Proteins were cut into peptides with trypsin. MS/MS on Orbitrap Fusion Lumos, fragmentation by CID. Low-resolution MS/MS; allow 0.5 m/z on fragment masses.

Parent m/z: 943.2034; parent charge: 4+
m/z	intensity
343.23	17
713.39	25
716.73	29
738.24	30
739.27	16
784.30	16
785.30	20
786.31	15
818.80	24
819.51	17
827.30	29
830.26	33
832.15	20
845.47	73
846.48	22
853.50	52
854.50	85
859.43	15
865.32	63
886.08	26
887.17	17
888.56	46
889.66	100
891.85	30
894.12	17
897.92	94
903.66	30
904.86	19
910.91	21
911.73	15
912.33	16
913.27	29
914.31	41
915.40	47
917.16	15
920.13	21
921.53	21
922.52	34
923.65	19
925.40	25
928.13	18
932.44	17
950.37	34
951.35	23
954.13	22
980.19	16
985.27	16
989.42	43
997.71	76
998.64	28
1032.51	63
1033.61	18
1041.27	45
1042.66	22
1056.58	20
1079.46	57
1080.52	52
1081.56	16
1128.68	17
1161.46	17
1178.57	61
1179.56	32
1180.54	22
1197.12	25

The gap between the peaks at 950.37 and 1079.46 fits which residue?
The residue matching the gap of 129.09 is glutamate (E), residue mass 129.04.

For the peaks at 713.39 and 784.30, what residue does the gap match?
Subtraction gives 70.91, which matches the residue mass of alanine (A) (71.04).

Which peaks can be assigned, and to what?
b1 = 343.23, b5 = 713.39, y6 = 738.24, y6 isotope = 739.27, b6 = 784.30, y15 2+ = 845.47, y7 = 853.50, b7 = 912.33, y17 2+ or y8-H2O = 932.44, y8 = 950.37, y8 isotope = 951.35, b16 2+ = 954.13, y18 2+ = 989.42, b17 2+ = 997.71, y19 2+ = 1032.51, b18 2+ or b8 = 1041.27, y9 = 1079.46, b9 = 1128.68, y10-NH3 or y21 2+ = 1161.46, y10 = 1178.57, y10 isotope = 1179.56

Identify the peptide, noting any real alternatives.
(tmt)-LPSSVAQESSSM(ox)WASLSSPDAEVVEPDFSSIER
Assignment confidence: high
Other possibilities: none

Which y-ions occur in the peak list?
y6, y7, y8, y9, y10, y15, y18 and y19.

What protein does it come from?
Inverted formin 2 (INF2, A0A286ZUJ0), residues 60 to 92.

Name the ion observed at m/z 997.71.
m/z 997.71 is due to b17 2+, that is, the first 17 residues (LPSSVAQESSSMWASLS), charge 2+.